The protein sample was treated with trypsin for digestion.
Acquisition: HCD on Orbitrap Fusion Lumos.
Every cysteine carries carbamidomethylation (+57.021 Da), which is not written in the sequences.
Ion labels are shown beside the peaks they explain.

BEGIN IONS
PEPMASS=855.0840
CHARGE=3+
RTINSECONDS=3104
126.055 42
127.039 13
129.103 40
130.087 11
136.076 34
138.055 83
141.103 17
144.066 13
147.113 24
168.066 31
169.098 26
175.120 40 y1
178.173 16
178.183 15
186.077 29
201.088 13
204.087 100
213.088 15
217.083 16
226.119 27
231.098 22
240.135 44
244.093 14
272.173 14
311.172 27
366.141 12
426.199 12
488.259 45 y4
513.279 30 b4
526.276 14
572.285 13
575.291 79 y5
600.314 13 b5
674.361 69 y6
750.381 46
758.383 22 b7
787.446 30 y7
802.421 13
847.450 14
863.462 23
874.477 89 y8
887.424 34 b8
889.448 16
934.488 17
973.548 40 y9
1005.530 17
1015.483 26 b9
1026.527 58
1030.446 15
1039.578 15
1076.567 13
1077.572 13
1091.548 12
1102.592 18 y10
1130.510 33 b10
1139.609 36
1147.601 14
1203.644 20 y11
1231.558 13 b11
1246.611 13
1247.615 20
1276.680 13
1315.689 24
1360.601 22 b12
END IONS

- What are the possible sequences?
  #1 RQEVSGTEQDTETEVSLVSGQQR [99%]

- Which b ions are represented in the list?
  b4, b5, b7, b8, b9, b10, b11 and b12.

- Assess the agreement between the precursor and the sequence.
  theoretical_mz=855.0792; error=+5.6 ppm.

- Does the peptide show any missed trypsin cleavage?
  The chain stayed uncut after R1, which makes 1.

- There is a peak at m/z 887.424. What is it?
  m/z 887.424, ion b8, the first 8 residues (RQEVSGTE), charge 1+.